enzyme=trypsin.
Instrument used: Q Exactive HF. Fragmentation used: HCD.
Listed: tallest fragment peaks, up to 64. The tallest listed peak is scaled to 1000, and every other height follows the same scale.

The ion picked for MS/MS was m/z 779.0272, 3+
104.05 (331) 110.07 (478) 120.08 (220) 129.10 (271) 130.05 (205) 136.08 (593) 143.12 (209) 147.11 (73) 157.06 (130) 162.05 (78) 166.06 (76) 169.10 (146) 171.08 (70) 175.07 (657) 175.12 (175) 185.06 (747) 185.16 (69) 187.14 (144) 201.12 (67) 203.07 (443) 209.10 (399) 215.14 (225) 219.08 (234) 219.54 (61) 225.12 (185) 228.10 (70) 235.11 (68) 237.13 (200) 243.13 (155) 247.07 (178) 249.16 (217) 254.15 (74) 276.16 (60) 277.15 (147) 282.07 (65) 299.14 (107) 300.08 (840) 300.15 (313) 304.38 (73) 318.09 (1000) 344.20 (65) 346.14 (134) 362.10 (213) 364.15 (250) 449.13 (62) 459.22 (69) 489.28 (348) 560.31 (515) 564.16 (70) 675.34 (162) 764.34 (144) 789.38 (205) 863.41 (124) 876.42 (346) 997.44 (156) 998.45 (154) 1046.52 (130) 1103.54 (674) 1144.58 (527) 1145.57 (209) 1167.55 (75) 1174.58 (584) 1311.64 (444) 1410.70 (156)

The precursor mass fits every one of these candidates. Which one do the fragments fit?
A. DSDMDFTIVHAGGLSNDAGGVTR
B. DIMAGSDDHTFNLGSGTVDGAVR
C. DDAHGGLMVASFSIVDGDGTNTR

Answer: A
Count of matched b and y ions: 16 for A, 1 for B and 2 for C.

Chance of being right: 99%
Marked peaks:
b3	318.09
b3-H2O	300.08
b2-H2O	185.06
y12	1103.54
a2	175.07
y13	1174.58
y6	560.31
imm. H	110.07
y14	1311.64
b2	203.07
int(HA)	209.10
y5	489.28
y9	876.42
imm. M	104.05
int(DFT)	364.15
int(DM-CO)	219.08
int(TI)	215.14
imm. F	120.08
int(DMD)	362.10
y8	789.38
int(VH)	237.13
int(DM)	247.07
y1	175.12
y7	675.34
y15	1410.70
int(TI-CO)	187.14
int(DFT-H2O)	346.14
y11	1046.52
b5	564.16
int(LS)	201.12
b4	449.13
y2	276.16